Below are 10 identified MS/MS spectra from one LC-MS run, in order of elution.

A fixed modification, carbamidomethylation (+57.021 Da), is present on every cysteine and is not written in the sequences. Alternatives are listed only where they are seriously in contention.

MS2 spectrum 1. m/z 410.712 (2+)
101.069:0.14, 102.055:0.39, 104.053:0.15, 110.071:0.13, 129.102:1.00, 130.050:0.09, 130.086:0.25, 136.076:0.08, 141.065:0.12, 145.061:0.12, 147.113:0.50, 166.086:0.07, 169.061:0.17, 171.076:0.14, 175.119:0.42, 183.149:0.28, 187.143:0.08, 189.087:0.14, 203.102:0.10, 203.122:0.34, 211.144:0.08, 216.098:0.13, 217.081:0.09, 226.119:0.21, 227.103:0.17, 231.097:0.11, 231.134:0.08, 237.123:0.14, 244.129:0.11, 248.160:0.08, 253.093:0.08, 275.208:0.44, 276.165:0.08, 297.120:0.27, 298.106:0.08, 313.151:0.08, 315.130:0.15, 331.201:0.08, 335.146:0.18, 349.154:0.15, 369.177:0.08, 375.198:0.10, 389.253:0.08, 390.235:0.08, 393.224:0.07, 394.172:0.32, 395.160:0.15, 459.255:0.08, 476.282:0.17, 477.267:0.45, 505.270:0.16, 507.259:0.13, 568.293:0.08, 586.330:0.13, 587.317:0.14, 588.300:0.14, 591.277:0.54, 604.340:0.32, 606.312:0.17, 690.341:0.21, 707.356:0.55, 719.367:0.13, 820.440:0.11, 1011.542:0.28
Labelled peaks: 175.119 (y1), 276.165 (y2), 389.253 (y3), 476.282 (y4), 604.340 (y5), 719.367 (y6), 217.081 (b2), 459.255 (y4-NH3), 586.330 (y5-H2O), 587.317 (y5-NH3), 189.087 (a2)
Likeliest peptide: TDQSITR (highly likely, 85%); alternatively none of these (less likely, 15%)
Probable co-eluting peptide: QGEPLTESDKK [z=3] - 147.113 (y1), 275.208 (y2), 315.130 (b3), 390.235 (y3), 477.267 (y4), 606.312 (y5), 707.356 (y6), 820.440 (y7)

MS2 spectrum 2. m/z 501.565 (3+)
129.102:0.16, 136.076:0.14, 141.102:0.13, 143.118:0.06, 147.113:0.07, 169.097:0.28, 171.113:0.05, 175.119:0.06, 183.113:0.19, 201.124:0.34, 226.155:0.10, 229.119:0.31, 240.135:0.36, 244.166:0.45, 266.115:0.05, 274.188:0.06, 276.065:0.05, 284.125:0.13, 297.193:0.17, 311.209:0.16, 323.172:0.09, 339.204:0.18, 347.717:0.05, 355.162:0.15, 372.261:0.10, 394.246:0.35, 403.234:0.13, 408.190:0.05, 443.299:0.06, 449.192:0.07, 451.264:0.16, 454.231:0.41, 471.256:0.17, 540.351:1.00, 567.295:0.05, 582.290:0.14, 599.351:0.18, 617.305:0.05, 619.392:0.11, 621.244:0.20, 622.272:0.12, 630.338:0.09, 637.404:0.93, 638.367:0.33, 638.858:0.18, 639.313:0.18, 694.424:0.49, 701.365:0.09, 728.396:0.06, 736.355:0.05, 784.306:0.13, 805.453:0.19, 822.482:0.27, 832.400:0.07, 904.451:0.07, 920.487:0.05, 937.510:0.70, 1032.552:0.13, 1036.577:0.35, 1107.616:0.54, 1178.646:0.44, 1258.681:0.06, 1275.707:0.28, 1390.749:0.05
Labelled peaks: 175.119 (y1), 449.192 (y3), 621.244 (y5), 784.306 (y6), 630.338 (b7-H2O), 701.365 (b8-H2O), 136.076 (imm. Y)
Likeliest peptide: GHPALATAYGDNCR (highly likely, 90%)

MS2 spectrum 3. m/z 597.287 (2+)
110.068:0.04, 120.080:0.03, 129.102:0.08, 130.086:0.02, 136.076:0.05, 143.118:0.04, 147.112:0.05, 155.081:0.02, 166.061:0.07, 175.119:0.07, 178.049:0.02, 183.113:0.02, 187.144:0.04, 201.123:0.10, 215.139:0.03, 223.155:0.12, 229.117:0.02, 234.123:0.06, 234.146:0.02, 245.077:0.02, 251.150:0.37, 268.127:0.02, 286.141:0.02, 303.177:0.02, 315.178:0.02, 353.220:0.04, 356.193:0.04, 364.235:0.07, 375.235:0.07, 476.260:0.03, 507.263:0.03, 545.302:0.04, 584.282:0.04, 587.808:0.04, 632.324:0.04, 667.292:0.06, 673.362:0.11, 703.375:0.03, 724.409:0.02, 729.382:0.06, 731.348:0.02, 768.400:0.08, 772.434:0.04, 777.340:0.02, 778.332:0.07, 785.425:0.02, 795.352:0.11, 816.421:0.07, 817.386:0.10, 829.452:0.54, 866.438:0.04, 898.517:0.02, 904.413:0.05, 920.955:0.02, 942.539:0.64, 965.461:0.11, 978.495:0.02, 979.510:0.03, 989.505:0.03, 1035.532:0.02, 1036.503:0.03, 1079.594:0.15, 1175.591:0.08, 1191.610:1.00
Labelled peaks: 147.112 (y1), 234.146 (y2), 507.263 (y4), 667.292 (y5), 795.352 (y6), 965.461 (y8), 229.117 (b2), 286.141 (b3), 129.102 (y1-H2O), 130.086 (y1-NH3), 777.340 (y6-H2O), 778.332 (y6-NH3), 268.127 (b3-H2O), 201.123 (a2)
Likeliest peptide: EVGIQCCISK (highly likely, 90%)
Probable co-eluting peptide: LHIGVQATPTR [z=2] - 175.119 (y1), 251.150 (b2), 364.235 (b3), 673.362 (y6), 772.434 (y7), 829.452 (y8), 942.539 (y9), 1079.594 (y10)

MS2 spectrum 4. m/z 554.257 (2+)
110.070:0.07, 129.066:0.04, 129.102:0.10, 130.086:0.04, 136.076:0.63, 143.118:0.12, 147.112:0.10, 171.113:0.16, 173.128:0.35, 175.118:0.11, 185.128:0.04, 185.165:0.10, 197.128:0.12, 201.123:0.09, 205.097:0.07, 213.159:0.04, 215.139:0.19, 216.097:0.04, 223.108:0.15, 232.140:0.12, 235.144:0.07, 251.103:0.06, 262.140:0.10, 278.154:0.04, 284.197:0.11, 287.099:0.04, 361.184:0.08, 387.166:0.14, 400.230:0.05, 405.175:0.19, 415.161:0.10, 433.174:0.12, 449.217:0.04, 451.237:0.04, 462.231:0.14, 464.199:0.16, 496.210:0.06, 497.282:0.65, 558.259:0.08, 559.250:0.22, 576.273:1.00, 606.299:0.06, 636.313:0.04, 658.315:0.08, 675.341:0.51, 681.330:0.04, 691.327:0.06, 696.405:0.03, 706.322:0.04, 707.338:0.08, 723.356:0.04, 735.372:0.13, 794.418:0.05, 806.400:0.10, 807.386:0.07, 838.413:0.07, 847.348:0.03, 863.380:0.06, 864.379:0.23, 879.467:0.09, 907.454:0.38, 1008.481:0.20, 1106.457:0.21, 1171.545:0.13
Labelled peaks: 175.118 (y1), 232.140 (y2), 361.184 (y3), 462.231 (y4), 576.273 (y5), 675.341 (y6), 838.413 (y7), 433.174 (b4), 558.259 (y5-H2O), 559.250 (y5-NH3), 658.315 (y6-NH3), 415.161 (b4-H2O), 405.175 (a4), 136.076 (imm. Y)
Likeliest peptide: (-17.03)-QASYVNTEGR (almost certain, 99%)

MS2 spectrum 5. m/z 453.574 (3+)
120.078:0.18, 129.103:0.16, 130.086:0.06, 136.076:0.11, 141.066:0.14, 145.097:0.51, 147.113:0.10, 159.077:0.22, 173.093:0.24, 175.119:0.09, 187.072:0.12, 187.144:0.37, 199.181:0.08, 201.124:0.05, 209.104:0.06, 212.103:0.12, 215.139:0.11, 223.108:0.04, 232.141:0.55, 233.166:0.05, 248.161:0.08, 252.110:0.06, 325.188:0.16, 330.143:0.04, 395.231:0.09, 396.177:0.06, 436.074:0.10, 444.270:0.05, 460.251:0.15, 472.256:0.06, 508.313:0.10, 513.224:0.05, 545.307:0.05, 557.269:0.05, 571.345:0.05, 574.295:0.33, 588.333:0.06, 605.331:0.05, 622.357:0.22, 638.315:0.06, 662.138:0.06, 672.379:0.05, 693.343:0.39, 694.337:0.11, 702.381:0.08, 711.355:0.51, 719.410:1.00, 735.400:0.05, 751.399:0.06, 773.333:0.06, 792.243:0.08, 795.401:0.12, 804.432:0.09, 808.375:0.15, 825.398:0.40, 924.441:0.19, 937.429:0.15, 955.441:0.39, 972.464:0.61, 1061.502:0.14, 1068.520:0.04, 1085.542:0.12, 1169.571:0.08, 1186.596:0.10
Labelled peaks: 175.119 (y1), 545.307 (y4), 795.401 (y6), 924.441 (y7), 1061.502 (y8), 199.181 (a2), 136.076 (imm. Y)
Likeliest peptide: ILAHESYEQLR (highly likely, 90%)

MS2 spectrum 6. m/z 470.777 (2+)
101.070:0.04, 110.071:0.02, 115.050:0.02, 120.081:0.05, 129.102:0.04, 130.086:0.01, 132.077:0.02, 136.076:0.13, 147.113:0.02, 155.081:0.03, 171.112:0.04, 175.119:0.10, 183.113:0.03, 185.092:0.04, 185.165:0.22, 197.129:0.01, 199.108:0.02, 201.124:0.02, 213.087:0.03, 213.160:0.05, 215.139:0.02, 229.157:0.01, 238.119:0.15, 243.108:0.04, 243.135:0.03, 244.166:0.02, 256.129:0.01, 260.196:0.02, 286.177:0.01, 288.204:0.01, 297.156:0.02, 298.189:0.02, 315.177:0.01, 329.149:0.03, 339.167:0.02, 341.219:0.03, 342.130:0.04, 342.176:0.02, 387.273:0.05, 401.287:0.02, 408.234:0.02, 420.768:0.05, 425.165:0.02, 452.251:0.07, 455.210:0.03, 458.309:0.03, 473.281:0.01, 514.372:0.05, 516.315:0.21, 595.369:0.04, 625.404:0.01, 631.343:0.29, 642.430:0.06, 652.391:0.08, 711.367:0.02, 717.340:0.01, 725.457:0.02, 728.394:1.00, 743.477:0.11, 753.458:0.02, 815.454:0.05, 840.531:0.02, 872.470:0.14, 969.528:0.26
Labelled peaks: 175.119 (y1), 387.273 (y3), 516.315 (y4), 631.343 (y5), 728.394 (y6), 213.160 (b2), 711.367 (y6-NH3), 185.165 (a2), 185.092 (PD-CO internal), 197.129 (VP internal), 213.087 (PD internal), 215.139 (EL-CO internal), 243.135 (EL internal), 342.130 (PDE internal)
Likeliest peptide: IVPDELVR (almost certain, 98%)

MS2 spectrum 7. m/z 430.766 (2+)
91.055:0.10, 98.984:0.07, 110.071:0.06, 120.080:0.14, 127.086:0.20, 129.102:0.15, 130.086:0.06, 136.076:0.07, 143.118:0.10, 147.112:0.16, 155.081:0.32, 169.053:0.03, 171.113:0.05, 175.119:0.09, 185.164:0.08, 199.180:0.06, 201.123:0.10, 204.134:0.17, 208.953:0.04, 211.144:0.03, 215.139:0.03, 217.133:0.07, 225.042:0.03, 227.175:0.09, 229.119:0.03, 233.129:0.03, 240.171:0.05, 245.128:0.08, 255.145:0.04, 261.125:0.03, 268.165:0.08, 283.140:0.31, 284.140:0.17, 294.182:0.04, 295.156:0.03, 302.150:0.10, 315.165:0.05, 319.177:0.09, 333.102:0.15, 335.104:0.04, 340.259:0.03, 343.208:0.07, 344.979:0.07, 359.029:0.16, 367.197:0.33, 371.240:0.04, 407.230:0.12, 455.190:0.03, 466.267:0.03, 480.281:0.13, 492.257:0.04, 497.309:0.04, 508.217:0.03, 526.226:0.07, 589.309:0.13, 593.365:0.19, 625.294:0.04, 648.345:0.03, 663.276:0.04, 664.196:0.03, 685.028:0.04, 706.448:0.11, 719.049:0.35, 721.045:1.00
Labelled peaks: 147.112 (y1), 204.134 (y2), 367.197 (y3), 480.281 (y4), 593.365 (y5), 706.448 (y6), 155.081 (b2), 268.165 (b3), 129.102 (y1-H2O), 130.086 (y1-NH3), 127.086 (a2), 240.171 (a3), 340.259 (LII internal), 136.076 (imm. Y)
Likeliest peptide: GPLIIYGK (almost certain, 99%)

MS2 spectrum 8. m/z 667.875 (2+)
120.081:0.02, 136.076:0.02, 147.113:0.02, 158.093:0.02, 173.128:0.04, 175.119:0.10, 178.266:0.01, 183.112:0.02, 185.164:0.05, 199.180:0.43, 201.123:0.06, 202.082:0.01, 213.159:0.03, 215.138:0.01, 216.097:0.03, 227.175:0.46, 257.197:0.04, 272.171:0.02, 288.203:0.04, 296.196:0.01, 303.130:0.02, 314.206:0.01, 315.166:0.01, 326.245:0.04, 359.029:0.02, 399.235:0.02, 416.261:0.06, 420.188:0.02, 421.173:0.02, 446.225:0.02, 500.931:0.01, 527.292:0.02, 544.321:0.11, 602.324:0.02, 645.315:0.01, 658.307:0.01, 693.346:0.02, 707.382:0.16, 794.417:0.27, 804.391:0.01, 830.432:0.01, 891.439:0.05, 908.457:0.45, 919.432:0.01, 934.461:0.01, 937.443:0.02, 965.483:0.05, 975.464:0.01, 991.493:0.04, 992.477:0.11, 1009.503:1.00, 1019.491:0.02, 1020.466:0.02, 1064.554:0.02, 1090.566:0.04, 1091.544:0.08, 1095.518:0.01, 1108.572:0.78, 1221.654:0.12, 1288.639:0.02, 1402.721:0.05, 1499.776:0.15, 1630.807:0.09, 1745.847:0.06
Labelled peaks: 175.119 (y1), 288.203 (y2), 416.261 (y3), 544.321 (y4), 707.382 (y5), 794.417 (y6), 908.457 (y7), 1009.503 (y8), 1108.572 (y9), 1221.654 (y10), 227.175 (b2), 326.245 (b3), 158.093 (y1-NH3), 399.235 (y3-NH3), 527.292 (y4-NH3), 891.439 (y7-NH3), 991.493 (y8-H2O), 992.477 (y8-NH3), 1090.566 (y9-H2O), 1091.544 (y9-NH3), 602.324 (y10-H2O^2+), 199.180 (a2), 173.128 (VT-CO internal), 183.112 (VT-H2O internal), 185.164 (LV-CO internal), 201.123 (VT internal), 202.082 (NS internal), 213.159 (LV internal), 216.097 (TN internal), 296.196 (LVT-H2O internal), 303.130 (TNS internal), 314.206 (LVT internal), 315.166 (VTN internal), 420.188 (YQQ internal), 136.076 (imm. Y)
Likeliest peptide: ILVTNSYQQLR (almost certain, 99%)

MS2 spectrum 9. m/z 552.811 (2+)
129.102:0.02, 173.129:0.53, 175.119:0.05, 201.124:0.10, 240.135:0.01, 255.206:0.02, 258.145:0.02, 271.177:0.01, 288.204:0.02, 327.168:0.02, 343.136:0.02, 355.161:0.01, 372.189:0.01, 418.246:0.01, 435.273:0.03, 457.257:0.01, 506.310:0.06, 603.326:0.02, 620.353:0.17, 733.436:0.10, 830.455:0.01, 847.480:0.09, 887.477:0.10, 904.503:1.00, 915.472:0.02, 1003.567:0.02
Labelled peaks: 175.119 (y1), 288.204 (y2), 435.273 (y3), 506.310 (y4), 620.353 (y5), 733.436 (y6), 847.480 (y7), 904.503 (y8), 1003.567 (y9), 201.124 (b2), 258.145 (b3), 372.189 (b4), 271.177 (y2-NH3), 418.246 (y3-NH3), 603.326 (y5-NH3), 830.455 (y7-NH3), 887.477 (y8-NH3), 240.135 (b3-H2O), 355.161 (b4-NH3), 173.129 (a2)
Likeliest peptide: TVGNLNAFLR (almost certain, 99%)

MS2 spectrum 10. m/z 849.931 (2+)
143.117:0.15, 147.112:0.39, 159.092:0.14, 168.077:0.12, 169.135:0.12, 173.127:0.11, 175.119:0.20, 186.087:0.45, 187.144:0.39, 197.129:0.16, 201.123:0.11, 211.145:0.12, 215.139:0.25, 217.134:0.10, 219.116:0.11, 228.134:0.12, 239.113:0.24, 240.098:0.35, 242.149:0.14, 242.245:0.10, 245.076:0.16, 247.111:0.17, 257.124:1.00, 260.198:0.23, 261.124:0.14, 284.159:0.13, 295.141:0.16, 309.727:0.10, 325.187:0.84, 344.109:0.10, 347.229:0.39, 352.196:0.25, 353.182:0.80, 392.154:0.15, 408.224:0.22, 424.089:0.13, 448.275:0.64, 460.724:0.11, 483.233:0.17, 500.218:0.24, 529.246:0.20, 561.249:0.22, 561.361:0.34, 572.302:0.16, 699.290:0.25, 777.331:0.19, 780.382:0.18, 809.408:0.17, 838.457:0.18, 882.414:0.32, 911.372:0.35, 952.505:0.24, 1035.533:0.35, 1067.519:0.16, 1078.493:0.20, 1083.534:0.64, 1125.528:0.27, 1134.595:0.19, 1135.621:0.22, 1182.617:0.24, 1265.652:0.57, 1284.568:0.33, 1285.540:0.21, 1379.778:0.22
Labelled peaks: 147.112 (y1), 260.198 (y2), 347.229 (y3), 448.275 (y4), 561.361 (y5), 838.457 (y7), 952.505 (y8), 1083.534 (y9), 1182.617 (y10), 186.087 (b2), 257.124 (b3), 1265.652 (y11-CH4SO), 168.077 (b2-H2O), 239.113 (b3-H2O), 240.098 (b3-NH3), 352.196 (b4-H2O), 353.182 (b4-NH3), 500.218 (b5-NH3), 173.127 (SI-CO internal), 187.144 (LT-CO internal), 197.129 (LT-H2O internal), 201.123 (SI internal), 215.139 (LT internal), 219.116 (M(+15.99)V-CO internal), 242.149 (GAL internal), 247.111 (M(+15.99)V internal), 261.124 (LM(+15.99) internal), 392.154 (NNY internal)
Likeliest peptide: QGALM(+15.99)VMNNYLTSIK (almost certain, 99%)

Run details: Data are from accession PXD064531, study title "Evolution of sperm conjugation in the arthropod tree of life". Spermatostyles microdissected from seminal vesicles, sperm removed, solubilised in Laemmli buffer, separated by SDS-PAGE into 4 slices, in-gel trypsin digestion; nanoLC C18 90 min gradient on Orbitrap Fusion Lumos, data-dependent top-20 CID MS/MS. The sample: organism: Cuerna striata; material: spermatostyles (pooled from several males); extract: SDS-PAGE gel slice, in-gel tryptic digest; fraction: gel slice 3. The proteins had been digested by trypsin. Spectra were acquired on Orbitrap Fusion Lumos.